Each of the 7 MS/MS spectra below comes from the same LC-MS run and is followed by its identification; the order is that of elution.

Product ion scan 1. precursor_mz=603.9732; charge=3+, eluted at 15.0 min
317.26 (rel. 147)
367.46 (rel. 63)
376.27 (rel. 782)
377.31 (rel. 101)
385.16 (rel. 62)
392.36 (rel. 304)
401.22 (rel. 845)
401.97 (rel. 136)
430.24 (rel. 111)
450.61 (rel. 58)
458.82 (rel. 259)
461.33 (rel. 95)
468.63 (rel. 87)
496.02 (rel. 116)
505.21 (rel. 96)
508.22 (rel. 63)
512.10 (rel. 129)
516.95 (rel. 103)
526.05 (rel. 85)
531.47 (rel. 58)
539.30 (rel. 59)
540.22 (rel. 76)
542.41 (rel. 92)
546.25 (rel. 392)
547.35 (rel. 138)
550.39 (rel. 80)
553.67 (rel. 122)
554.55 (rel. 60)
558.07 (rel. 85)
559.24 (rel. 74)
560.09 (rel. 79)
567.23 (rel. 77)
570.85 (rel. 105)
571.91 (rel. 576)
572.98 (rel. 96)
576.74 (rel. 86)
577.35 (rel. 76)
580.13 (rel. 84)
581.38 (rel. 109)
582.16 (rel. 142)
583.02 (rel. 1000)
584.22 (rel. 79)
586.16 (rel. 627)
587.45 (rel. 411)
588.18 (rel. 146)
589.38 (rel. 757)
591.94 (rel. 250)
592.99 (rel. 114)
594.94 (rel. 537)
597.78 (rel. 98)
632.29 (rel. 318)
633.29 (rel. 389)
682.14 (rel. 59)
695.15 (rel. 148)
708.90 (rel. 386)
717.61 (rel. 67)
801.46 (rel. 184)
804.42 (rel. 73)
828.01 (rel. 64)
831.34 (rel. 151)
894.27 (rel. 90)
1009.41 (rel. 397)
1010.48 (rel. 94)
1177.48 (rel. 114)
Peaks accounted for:
376.27: y1 +K[TMT6plex]
546.25: y2 +K[Acetyl]
801.46: y5 +PAS
401.22: y5++
458.82: y6++ +D
567.23: y8++ +GC[Carbamidomethyl]
894.27: b7
1009.41: b8 +D
505.21: b8++
553.67: b9++ +P
1177.48: b10 +A
589.38: b10++
708.90: b12-H2O++
317.26: b1 or y3++
377.31: y1 iso1
547.35: y2 iso1
1010.48: b8 iso1
Peptide call: [TMT6plex]-SASDSGC[Carbamidomethyl]DPASK[Acetyl]K[TMT6plex], very high
Mods: a TMT 6/10/11-plex tag on the N-terminus, carbamidomethylation on C7, acetylation on K12 and a TMT 6/10/11-plex tag on K13 | Elemental formula: C68[13C]8H126N18[15N]2O28S | Backbone bonds with an ion: 7 of 12 | Species: Homo sapiens

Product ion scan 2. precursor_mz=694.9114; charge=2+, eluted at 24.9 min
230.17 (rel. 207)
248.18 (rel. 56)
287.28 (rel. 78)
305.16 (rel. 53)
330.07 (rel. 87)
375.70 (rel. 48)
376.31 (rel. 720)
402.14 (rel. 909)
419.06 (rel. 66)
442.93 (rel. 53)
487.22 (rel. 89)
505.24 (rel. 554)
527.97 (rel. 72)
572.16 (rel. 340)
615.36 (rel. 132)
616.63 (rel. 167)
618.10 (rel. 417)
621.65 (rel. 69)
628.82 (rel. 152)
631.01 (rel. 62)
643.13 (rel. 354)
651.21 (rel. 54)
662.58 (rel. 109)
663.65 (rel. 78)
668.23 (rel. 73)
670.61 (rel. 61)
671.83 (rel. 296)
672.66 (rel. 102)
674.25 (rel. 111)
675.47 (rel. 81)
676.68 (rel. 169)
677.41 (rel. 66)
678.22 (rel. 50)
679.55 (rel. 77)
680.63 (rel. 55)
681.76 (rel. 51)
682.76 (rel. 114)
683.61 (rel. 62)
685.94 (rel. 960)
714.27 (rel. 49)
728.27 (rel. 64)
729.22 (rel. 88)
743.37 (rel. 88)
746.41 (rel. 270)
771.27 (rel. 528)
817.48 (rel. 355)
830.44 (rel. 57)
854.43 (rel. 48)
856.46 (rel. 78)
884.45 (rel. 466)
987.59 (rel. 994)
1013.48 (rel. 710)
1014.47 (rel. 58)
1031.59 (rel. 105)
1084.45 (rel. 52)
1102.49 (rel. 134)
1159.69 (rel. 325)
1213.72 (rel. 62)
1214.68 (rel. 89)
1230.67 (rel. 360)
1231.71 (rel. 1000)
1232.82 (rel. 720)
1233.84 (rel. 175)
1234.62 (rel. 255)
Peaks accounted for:
376.31: y1 +K[TMT6plex]
505.24: y2 +E
618.10: y3 +I
746.41: y4 +Q
817.48: y5 +A
987.59: y6 +K[Acetyl]
1102.49: y7 +D
287.28: b1 +[TMT6plex]-G
402.14: b2 +D
572.16: b3 +K[Acetyl]
643.13: b4 +A
771.27: b5 +Q
884.45: b6 +I
1013.48: b7 +E
487.22: y2-H2O
728.27: y4-H2O
729.22: y4-NH3
1084.45: y7-H2O
615.36: a4
743.37: a5
856.46: a6
685.94: precursor-H2O++
1014.47: b7 iso1
Peptide call: [TMT6plex]-GDK[Acetyl]AQIEK[TMT6plex], very high
Mods: a TMT 6/10/11-plex tag on the N-terminus, acetylation on K3 and a TMT 6/10/11-plex tag on K8 | Elemental formula: C55[13C]8H107N13[15N]2O19 | Backbone bonds with an ion: 7 of 7 | Species: Homo sapiens

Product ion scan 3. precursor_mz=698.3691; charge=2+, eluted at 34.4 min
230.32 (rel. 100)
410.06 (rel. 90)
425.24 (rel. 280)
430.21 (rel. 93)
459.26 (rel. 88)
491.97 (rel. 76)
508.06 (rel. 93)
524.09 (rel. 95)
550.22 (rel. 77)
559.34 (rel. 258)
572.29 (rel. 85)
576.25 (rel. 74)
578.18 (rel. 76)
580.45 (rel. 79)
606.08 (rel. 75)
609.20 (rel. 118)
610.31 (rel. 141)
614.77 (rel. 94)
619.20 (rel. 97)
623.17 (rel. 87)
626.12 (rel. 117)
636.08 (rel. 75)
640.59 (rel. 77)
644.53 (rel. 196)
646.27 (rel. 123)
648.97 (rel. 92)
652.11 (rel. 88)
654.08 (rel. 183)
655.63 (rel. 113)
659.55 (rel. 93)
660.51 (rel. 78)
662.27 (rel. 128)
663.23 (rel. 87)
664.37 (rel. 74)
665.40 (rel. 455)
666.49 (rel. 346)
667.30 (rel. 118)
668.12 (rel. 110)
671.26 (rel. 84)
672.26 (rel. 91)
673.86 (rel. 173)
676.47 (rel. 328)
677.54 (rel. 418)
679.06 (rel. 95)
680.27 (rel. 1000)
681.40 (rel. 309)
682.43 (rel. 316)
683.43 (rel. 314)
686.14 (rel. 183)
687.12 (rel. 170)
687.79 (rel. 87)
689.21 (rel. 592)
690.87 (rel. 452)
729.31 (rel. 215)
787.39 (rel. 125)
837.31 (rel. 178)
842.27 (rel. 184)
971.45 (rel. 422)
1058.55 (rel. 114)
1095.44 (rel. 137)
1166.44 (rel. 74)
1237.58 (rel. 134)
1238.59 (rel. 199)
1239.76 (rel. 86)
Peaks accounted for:
425.24: y3 +SYR
837.31: y6 +K[Acetyl]LE
1095.44: y8 +EE
430.21: b2 +[TMT6plex]-AE
559.34: b3 +E
729.31: b4 +K[Acetyl]
842.27: b5 +L
971.45: b6 +E
1058.55: b7 +S
689.21: precursor-H2O++
Peptide call: [TMT6plex]-AEEK[Acetyl]LESYR, very high
Mods: a TMT 6/10/11-plex tag on the N-terminus and acetylation on K4 | Elemental formula: C58[13C]4H99N14[15N]O21 | Backbone bonds with an ion: 7 of 8 | Species: Homo sapiens

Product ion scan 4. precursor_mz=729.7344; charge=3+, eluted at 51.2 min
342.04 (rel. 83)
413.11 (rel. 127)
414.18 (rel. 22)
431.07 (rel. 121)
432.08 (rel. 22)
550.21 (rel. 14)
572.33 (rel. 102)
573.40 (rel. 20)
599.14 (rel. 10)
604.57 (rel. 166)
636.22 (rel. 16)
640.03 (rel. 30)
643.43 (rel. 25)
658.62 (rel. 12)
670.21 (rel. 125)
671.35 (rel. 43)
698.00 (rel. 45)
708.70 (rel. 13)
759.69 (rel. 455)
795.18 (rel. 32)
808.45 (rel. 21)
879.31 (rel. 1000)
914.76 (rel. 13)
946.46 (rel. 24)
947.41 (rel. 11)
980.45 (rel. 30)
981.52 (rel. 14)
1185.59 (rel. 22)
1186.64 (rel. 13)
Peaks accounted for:
572.33: y3 +PVK[TMT6plex]
643.43: y4 +A
640.03: y10++
759.69: y13++ +PAA
795.18: y14++ +A
879.31: y16++ +PA
431.07: b4
670.21: b7 +PAA
980.45: b11
808.45: b17++
342.04: b3-H2O
413.11: b4-H2O
604.57: y9++ or y17-NH3+++
414.18: b4-H2O iso1
432.08: b4 iso1
573.40: y3 iso1
671.35: b7 iso1
981.52: b11 iso1
Peptide call: [Acetyl]-SETAPAAPAAAPPAEK[Acetyl]APVK[TMT6plex], high
Mods: acetylation on the N-terminus, acetylation on K16 and a TMT 6/10/11-plex tag on K20 | Elemental formula: C95[13C]4H160N23[15N]O31 | Backbone bonds with an ion: 7 of 19 | Species: Homo sapiens

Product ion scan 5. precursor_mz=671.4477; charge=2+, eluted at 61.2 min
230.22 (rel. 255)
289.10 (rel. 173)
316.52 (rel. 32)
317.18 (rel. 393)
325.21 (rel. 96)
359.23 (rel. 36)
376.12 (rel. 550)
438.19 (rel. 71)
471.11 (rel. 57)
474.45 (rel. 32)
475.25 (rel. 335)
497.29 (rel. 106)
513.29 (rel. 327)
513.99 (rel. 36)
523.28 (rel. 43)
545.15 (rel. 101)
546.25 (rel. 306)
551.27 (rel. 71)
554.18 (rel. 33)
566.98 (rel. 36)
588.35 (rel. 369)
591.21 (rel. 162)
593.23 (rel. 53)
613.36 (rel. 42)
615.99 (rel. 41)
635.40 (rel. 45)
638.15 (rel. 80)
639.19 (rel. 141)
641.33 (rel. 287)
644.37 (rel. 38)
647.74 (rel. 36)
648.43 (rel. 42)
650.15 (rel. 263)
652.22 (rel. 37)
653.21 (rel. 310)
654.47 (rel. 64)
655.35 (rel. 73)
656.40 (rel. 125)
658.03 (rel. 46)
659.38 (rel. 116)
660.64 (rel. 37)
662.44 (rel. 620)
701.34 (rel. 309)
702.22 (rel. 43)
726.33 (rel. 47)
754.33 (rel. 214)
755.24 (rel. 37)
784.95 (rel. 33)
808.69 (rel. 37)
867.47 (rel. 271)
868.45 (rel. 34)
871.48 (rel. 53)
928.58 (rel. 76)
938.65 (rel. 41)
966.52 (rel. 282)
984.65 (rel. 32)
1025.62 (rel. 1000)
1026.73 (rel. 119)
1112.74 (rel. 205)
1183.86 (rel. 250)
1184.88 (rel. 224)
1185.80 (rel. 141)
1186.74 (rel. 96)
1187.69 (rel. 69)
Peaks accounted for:
376.12: y1 +K[TMT6plex]
475.25: y2 +V
588.35: y3 +L
701.34: y4 +L
871.48: y5 +K[Acetyl]
928.58: y6 +G
1025.62: y7 +P
513.29: y7++
317.18: b1 +[TMT6plex]-S
471.11: b3 +PG
641.33: b4 +K[Acetyl]
754.33: b5 +L
867.47: b6 +L
966.52: b7 +V
359.23: y1-NH3
289.10: a1
613.36: a4
662.44: precursor-H2O++
702.22: y4 iso1
755.24: b5 iso1
868.45: b6 iso1
1026.73: y7 iso1
Peptide call: [TMT6plex]-SPGK[Acetyl]LLVK[TMT6plex], very high
Mods: a TMT 6/10/11-plex tag on the N-terminus, acetylation on K4 and a TMT 6/10/11-plex tag on K8 | Elemental formula: C57[13C]8H114N12[15N]2O15 | Backbone bonds with an ion: 7 of 7 | Species: Homo sapiens

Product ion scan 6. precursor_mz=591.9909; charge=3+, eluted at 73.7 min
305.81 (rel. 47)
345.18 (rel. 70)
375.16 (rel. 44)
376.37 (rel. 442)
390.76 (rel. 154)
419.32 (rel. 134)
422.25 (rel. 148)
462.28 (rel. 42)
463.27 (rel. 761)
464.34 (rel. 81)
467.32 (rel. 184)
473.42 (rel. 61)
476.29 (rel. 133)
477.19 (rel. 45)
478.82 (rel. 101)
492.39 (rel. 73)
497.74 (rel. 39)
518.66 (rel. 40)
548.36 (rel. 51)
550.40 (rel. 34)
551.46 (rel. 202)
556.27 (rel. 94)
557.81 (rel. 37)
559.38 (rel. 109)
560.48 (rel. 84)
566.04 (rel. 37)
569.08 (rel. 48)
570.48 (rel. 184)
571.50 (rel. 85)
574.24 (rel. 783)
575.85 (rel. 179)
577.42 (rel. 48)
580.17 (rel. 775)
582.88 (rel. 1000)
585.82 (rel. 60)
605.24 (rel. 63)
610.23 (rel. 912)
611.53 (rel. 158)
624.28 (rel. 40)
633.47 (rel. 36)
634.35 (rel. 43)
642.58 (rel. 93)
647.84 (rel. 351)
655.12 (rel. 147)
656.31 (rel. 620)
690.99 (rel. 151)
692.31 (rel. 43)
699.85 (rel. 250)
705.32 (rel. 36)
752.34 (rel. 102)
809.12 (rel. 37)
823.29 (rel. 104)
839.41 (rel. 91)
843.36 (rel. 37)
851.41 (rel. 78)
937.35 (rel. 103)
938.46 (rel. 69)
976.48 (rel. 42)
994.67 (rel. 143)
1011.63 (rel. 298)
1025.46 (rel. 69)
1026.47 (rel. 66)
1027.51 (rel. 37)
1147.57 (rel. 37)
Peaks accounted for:
376.37: y1 +K[TMT6plex]
463.27: y2 +S
610.23: y3 +F
305.81: y3++
390.76: y4++ +K[Acetyl]
419.32: y5++ +G
476.29: y6++ +N
655.12: b3 +[TMT6plex]-YFD
752.34: b4 +P
823.29: b5 +A
937.35: b6 +N
497.74: b7++ +G
582.88: b8++ +K[Acetyl]
656.31: b9++ +F
699.85: b10++ +S
467.32: y6-H2O++
551.46: y8-H2O++
574.24: b8-NH3++ or b8-H2O++
690.99: b10-H2O++ or y10++
464.34: y2 iso1
938.46: b6 iso1
Peptide call: [TMT6plex]-YFDPANGK[Acetyl]FSK[TMT6plex], very high
Mods: a TMT 6/10/11-plex tag on the N-terminus, acetylation on K8 and a TMT 6/10/11-plex tag on K11 | Elemental formula: C78[13C]8H126N16[15N]2O22 | Backbone bonds with an ion: 8 of 10 | Species: Homo sapiens

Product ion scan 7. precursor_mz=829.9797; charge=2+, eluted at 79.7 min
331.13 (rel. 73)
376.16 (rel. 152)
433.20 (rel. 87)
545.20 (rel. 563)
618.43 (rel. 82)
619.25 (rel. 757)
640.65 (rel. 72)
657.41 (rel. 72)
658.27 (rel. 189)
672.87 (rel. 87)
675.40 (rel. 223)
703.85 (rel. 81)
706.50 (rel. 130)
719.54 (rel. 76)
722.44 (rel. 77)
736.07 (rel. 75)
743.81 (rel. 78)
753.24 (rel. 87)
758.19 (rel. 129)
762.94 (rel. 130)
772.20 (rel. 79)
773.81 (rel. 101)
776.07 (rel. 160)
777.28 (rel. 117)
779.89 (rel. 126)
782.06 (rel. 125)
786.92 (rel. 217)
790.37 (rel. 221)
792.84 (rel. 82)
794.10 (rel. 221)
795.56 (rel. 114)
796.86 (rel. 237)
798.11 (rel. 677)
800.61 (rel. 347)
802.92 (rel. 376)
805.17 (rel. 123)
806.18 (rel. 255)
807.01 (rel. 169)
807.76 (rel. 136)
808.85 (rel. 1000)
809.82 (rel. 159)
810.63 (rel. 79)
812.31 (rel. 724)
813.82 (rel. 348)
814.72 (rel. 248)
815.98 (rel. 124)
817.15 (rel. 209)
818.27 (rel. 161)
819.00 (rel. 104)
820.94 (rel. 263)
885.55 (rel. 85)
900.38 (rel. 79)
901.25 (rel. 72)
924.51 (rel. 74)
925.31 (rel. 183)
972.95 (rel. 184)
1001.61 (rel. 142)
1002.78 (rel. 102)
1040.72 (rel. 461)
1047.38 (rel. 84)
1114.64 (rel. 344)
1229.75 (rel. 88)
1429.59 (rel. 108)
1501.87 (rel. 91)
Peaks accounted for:
376.16: y1 +K[TMT6plex]
433.20: y2 +G
619.25: y3 +W
1001.61: y6 +K[Acetyl]PD
1114.64: y7 +L
1229.75: y8 +D
331.13: b1 +[TMT6plex]-T
545.20: b3 +VD
658.27: b4 +L
925.31: b6 +K[Acetyl]P
1040.72: b7 +D
820.94: precursor-H2O++
1002.78: y6 iso1
Peptide call: [TMT6plex]-TVDLK[Acetyl]PDWGK[TMT6plex], very high
Mods: a TMT 6/10/11-plex tag on the N-terminus, acetylation on K5 and a TMT 6/10/11-plex tag on K10 | Elemental formula: C71[13C]8H125N15[15N]2O21 | Backbone bonds with an ion: 8 of 9 | Species: Homo sapiens

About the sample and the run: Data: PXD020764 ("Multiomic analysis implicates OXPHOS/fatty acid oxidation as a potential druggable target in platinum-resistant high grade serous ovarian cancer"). Origin (species): Homo sapiens. The proteins underwent trypsin digestion. MS/MS on Orbitrap Fusion, fragmentation by CID. Fragment tolerance: 0.5 m/z.